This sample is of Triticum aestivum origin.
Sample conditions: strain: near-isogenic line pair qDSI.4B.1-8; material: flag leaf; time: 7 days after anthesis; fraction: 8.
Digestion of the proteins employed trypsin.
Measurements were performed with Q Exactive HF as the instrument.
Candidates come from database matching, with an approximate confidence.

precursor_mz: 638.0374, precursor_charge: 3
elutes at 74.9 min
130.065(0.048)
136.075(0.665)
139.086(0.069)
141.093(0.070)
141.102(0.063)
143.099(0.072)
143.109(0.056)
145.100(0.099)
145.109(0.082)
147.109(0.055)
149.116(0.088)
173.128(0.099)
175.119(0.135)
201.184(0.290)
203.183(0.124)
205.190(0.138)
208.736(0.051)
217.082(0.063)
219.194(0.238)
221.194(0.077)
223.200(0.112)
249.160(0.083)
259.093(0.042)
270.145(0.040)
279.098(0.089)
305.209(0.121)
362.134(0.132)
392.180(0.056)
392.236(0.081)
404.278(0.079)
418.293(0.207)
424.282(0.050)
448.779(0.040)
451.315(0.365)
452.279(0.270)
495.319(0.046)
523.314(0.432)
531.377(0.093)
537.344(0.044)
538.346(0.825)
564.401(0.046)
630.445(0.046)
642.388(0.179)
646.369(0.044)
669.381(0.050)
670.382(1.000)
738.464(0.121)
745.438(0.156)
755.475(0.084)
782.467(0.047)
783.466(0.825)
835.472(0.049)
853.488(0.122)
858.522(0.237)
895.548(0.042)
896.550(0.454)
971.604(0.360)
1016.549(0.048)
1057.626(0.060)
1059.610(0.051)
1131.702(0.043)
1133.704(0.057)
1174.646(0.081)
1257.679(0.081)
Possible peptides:
1. (+304.21)-FAFILYDTVSK(+304.21) [firm]
Formula: C78[13C]14H142N18[15N]2O23 | Calculated monoisotopic mass: 1911.0967 Da | Matched intensity: 60% | Bond coverage: 9 of 10 | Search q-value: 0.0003 | Residues whose order the peaks leave open: T8-V9
Assigned peaks: b3 at 670.382 | y2 at 538.346 | b4 at 783.466 | immonium Y at 136.075 | b5 at 896.550 | b2 at 523.314 | y1 at 451.315 | b1 at 452.279 | a3 at 642.388 | y5 at 853.488 | y4 at 738.464 | tag ion at 305.209 | int(YD) at 279.098 | a4 at 755.475 | b7 at 1174.646 | b8-18 at 1257.679 | int(DT) at 217.082 | int(LYD) at 392.180 | b6 at 1059.610 | a1 at 424.282 | y5-18 at 835.472 | y6 at 1016.549 | a2 at 495.319